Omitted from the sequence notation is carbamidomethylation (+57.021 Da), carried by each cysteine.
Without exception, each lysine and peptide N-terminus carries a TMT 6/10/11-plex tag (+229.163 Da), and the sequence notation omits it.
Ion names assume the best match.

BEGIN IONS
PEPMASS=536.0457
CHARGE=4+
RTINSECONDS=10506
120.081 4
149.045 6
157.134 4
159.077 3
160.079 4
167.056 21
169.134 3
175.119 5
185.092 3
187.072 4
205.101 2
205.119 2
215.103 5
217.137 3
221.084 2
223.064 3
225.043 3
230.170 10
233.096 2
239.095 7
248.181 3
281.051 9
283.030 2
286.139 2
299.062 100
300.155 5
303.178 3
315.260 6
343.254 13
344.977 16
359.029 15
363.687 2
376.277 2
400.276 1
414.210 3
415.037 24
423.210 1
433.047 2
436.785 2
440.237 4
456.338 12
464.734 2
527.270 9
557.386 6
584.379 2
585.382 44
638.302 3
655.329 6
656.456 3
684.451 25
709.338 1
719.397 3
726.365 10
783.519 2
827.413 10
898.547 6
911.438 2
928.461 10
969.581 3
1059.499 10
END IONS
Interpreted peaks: 175.119 -> y1 | 303.178 -> y2 | 440.237 -> y3 | 527.270 -> y4 | 655.329 -> y5 | 726.365 -> y6 | 363.687 -> y6^2 | 827.413 -> y7 | 414.210 -> y7^2 | 928.461 -> y8 | 464.734 -> y8^2 | 1059.499 -> y9 | 343.254 -> b1 | 456.338 -> b2 | 585.382 -> b3 | 684.451 -> b4 | 783.519 -> b5 | 898.547 -> b6 | 969.581 -> b7 | 423.210 -> y3-17 | 638.302 -> y5-17 | 709.338 -> y6-17 | 911.438 -> y8-17 | 315.260 -> a1 | 557.386 -> a3 | 656.456 -> a4 | 159.077 -> int. DA-28 | 187.072 -> int. DA | 205.101 -> int. MT-28 | 215.103 -> int. VD | 233.096 -> int. MT | 286.139 -> int. VDA | 300.155 -> int. DAI | 230.170 -> whole tag
Likeliest peptide: IIEVVDAIMTTAQSHQR - 99%
PTMs: only the fixed ones; Calculated mass: 2140.1513 Da; Source protein: ATP-dependent 6-phosphofructokinase, platelet type (PFKP, Q01813); Residues: 194-210; Organism: Homo sapiens; Order not fixed by the main ion series: none

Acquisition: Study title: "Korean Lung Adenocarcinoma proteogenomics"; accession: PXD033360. The sample was taken from Homo sapiens. Recorded for this sample: material: lung tissue; clinical group: never-smoker lung adenocarcinoma without EGFR or ALK alteration; extract: tryptic peptides, high-pH reversed-phase fraction, global proteome; fraction: 5. Proteins were cut into peptides with trypsin. Acquired on Q Exactive with HCD.